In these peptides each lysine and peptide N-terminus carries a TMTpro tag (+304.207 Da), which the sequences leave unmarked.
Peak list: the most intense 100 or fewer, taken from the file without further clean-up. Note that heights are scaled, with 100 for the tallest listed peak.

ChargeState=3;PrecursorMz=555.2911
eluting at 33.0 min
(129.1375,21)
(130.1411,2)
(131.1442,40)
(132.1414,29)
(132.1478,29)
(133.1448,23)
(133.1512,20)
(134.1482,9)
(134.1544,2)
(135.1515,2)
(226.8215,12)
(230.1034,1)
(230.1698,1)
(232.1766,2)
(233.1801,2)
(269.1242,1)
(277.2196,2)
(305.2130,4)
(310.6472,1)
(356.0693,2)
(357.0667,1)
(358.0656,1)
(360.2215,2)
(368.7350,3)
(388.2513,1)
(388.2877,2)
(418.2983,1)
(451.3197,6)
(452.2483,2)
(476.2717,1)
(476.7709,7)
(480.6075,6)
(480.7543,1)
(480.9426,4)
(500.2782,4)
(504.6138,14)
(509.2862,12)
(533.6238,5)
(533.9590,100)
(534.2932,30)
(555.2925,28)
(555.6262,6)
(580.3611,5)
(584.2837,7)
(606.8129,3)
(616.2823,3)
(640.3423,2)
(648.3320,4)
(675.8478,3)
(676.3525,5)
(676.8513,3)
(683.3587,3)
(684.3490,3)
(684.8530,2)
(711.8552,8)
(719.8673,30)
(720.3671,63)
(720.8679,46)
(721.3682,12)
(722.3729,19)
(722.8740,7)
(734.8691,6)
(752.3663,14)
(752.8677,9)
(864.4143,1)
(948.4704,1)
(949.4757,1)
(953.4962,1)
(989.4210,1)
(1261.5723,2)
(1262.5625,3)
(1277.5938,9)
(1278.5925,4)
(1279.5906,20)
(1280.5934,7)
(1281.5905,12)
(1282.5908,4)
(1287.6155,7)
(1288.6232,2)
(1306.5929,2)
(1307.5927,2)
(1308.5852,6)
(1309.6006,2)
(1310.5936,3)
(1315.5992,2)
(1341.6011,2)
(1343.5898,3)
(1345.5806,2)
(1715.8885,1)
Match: M[Oxidation]MESEREK (confidence 90%)
Calculated mass: 1662.8566 Da; Error: -3.1 ppm; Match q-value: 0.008; Neutral mass: 1662.851 Da
What each peak is: 533.9590 [parent-CH4SO(3+)]; 131.1442 [reporter]; 534.2932 [parent-CH4SO(3+) 13C]; 132.1414 [reporter]; 132.1478 [reporter]; 555.2925 [parent(3+)]; 133.1448 [reporter]; 129.1375 [reporter]; 133.1512 [reporter]; 134.1482 [reporter]; 476.7709 [y(5)(2+)]; 555.6262 [parent(3+) 13C]; 451.3197 [y(1)]; 580.3611 [y(2)]; 648.3320 [b(3)-CH4SO]; 305.2130 [whole tag]; 606.8129 [y(7)(2+)]; 368.7350 [y(3)(2+)]; 134.1544 [reporter]; 452.2483 [b(1)]; 130.1411 [reporter]; 135.1515 [reporter]; 360.2215 [y(3)-NH3(2+)]

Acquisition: The digest was prepared with trypsin. MS used: Orbitrap Fusion Lumos.